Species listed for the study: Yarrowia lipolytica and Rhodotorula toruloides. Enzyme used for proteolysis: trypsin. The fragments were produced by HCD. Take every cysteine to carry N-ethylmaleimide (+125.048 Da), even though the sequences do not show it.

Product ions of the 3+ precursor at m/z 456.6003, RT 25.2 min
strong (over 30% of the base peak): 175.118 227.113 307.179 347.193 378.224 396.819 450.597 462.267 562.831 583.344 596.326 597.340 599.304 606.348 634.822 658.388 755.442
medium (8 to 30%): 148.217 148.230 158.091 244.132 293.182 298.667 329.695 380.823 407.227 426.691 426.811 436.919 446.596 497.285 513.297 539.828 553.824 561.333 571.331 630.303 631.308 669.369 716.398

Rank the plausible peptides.
SRVNRPPVSLSR
Confidence in the match: 99%

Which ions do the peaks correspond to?
158.091 y1-17 | 175.118 y1 | 227.113 b2-17 | 298.667 b5-17^2 | 307.179 b5^2 | 329.695 y6^2 | 347.193 b6-17^2 | 378.224 y7^2 | 450.597 prec-18^3 | 462.267 y4 | 497.285 b9^2 | 513.297 y9^2 | 553.824 b10^2 | 561.333 y5 | 562.831 y10^2 | 596.326 b5-17 | 597.340 b11^2 | 658.388 y6 | 755.442 y7